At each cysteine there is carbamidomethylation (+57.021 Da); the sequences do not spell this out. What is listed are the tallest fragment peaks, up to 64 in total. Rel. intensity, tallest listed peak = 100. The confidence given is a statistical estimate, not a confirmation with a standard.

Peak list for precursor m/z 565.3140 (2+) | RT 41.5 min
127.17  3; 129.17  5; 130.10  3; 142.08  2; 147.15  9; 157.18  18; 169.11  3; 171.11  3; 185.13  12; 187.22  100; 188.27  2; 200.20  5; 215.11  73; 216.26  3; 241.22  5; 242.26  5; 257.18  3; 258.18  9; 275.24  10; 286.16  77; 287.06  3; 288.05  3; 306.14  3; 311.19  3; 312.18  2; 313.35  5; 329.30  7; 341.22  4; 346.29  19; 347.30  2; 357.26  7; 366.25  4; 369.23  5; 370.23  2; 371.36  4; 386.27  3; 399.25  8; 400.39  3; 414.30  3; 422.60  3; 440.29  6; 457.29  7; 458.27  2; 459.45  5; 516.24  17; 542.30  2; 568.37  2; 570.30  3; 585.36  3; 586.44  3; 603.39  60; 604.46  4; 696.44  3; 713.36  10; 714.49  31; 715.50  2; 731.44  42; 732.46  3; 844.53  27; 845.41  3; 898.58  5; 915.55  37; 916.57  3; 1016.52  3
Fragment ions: 147.15 y1, 275.24 y2, 346.29 y3, 459.45 y4, 516.24 y5, 603.39 y6, 731.44 y7, 366.25 y7^2+, 844.53 y8, 915.55 y9, 215.11 b2, 286.16 b3, 399.25 b4, 129.17 y1-H2O, 257.18 y2-H2O, 329.30 y3-NH3, 585.36 y6-H2O, 713.36 y7-H2O, 898.58 y9-NH3, 187.22 a2, 371.36 a4, 258.18 a3 or y2-NH3, 400.39 b4 isotope, 604.46 y6 isotope, 732.46 y7 isotope, 845.41 y8 isotope, 916.57 y9 isotope
Assignment: DVALQSGLAQK
How sure: confident
Could also be: nothing close
Modifications: none
Monoisotopic mass: 1128.6139 Da
Mass error: -0.4 ppm
Explained intensity: 76%
Bonds covered: 9 of 10
Observed mass: 1128.613 Da
Stretches of unproven order: D1-V2

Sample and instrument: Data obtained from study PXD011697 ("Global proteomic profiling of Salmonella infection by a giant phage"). The sample material stems from Salmonella phage SPN3US. Recorded for this sample: material: cells; medium: M9CA medium with glucose. Proteins were digested with trypsin. The peptides were measured on Orbitrap Fusion Lumos. MS2 resolution: low (0.5 m/z tolerance).